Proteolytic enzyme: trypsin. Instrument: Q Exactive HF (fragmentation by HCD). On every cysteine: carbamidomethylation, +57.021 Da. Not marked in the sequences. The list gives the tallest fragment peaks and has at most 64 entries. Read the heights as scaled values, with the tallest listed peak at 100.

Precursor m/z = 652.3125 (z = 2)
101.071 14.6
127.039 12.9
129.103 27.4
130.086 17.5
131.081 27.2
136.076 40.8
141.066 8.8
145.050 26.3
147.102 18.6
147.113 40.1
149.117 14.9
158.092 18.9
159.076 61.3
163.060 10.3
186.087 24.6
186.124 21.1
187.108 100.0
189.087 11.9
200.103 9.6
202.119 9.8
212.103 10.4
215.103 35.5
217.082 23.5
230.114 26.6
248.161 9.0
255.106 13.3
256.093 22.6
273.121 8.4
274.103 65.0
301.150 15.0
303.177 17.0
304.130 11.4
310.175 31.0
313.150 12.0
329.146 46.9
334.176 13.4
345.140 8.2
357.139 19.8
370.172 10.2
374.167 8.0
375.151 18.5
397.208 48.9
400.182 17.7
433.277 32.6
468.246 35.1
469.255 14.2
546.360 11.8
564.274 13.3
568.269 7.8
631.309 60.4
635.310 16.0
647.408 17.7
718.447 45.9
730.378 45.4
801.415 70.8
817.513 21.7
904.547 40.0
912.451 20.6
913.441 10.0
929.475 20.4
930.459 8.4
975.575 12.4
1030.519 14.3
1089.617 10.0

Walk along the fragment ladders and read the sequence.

Precursor m/z 652.3125, charge 2+, neutral mass 1302.610 Da.

y series | from C-terminus | start H2O + H+ (19.018):
y1 147.113: +128.095 = K
y2 310.175: +163.062 = Y
y3 397.208: +87.033 = S
y4 468.246: +71.038 = A
y5 631.309: +163.063 = Y
y6 730.378: +99.069 = V
y7 801.415: +71.037 = A
y8 929.475: +128.060 = Q
y9 1030.519: +101.044 = T
Delta (MH+ - last y): 273.10 = a gap that could be C(+57.02) + L/I, or S + W

b ladder from the N-terminus, baseline proton = 1.007:
b2 159.076: +158.069 = a gap that could be A + S, or G + T
b3 274.103: +115.027 = D
b4 375.151: +101.048 = T

These singly charged ions give only part of the sequence: <158.069>DTQAVYASYK.

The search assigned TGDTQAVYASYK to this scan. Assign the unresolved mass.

158.069 Da is TG, whose residues add up to 158.069.
Peptide mass: 1302.609 Da (calculated).

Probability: 0.99
Fragment matches:
801.415 → y(7)
274.103 → b(3)
159.076 → b(2)
631.309 → y(5)
397.208 → y(3)
730.378 → y(6)
136.076 → Y immonium
147.113 → y(1)
468.246 → y(4)
310.175 → y(2)
129.103 → y(1)-H2O
131.081 → a(2)
230.114 → TQ internal
217.082 → DT internal
256.093 → b(3)-H2O
912.451 → y(8)-NH3
929.475 → y(8)
357.139 → b(4)-H2O
375.151 → b(4)
130.086 → y(1)-NH3
301.150 → TQA internal
101.071 → Q immonium
1030.519 → y(9)
334.176 → AVY internal
564.274 → y(10)-H2O^2
189.087 → DT-CO internal
212.103 → TQ-H2O internal
202.119 → TQ-CO internal
200.103 → QA internal
141.066 → b(2)-H2O
345.140 → DTQ internal